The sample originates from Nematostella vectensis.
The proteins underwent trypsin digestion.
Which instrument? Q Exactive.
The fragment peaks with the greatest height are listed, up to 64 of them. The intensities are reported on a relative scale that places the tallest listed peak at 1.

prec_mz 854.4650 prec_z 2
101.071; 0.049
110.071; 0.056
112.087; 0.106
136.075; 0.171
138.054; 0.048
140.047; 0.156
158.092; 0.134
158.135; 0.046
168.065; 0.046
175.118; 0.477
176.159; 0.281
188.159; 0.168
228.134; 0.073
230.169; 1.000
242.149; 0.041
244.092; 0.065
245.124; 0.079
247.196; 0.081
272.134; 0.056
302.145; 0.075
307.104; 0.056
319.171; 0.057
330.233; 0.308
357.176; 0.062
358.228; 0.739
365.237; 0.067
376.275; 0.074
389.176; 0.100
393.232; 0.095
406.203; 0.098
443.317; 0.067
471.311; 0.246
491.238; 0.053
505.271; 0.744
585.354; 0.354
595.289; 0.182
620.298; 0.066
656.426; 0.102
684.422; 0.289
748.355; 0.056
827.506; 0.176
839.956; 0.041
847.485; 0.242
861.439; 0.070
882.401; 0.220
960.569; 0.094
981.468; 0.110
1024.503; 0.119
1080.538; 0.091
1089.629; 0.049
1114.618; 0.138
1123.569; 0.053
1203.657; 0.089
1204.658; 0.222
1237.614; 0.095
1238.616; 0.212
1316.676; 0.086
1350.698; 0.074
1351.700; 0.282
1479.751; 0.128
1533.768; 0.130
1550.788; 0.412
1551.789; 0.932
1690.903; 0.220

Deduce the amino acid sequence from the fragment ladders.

The precursor at m/z 854.4650 with charge 2+ has a neutral mass of 1706.915 Da.

y-ion ladder, read starting at the C-terminus, from H2O plus a proton (19.018):
y1 175.118: +156.100 = R
y3 319.171: +144.053 = a gap that fits G + S (order open)
y4 406.203: +87.032 = S
y5 505.271: +99.068 = V
y6 620.298: +115.027 = D
y7 748.355: +128.057 = Q
y8 861.439: +113.084 = L/I
y9 1024.503: +163.064 = Y
y10 1123.569: +99.066 = V
y11 1237.614: +114.045 = N
y12 1350.698: +113.084 = L/I
MH+ minus the last y ion: 357.22 = Q with the terminal +229.16

b ladder (N-terminus first), start = proton (1.007):
b1 358.228: +357.221 = Q with the terminal +229.16
b2 471.311: +113.083 = L/I
b3 585.354: +114.043 = N
b4 684.422: +99.068 = V
b5 847.485: +163.063 = Y
b6 960.569: +113.084 = L/I
b8 1203.657: +243.088 = a gap that fits D + Q, or E + N, or G + W (order open)

Combined: [TMT6plex]-QLNVYLQDVS[144.053]R. These steps give only the mass of each gap. L = Leu or Ile.

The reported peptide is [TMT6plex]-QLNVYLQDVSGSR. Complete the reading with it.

GS accounts for the 144.053 gap (calc. 144.053).
The whole peptide comes to 1706.915 Da, against 1706.915 measured.

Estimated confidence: very high
Interpreted peaks:
175.12  y1
319.17  y3
406.20  y4
505.27  y5
620.30  y6
748.36  y7
861.44  y8
1024.50  y9
1123.57  y10
1237.61  y11
1350.70  y12
358.23  b1
471.31  b2
585.35  b3
684.42  b4
847.49  b5
960.57  b6
1203.66  b8
158.09  y1-NH3
245.12  y2-NH3
302.15  y3-NH3
389.18  y4-NH3
330.23  a1
443.32  a2
656.43  a4
228.13  int. LN
242.15  int. LQ
244.09  int. QD
357.18  int. LQD
101.07  immonium Q
112.09  immonium R-NH3
136.08  immonium Y
230.17  intact tag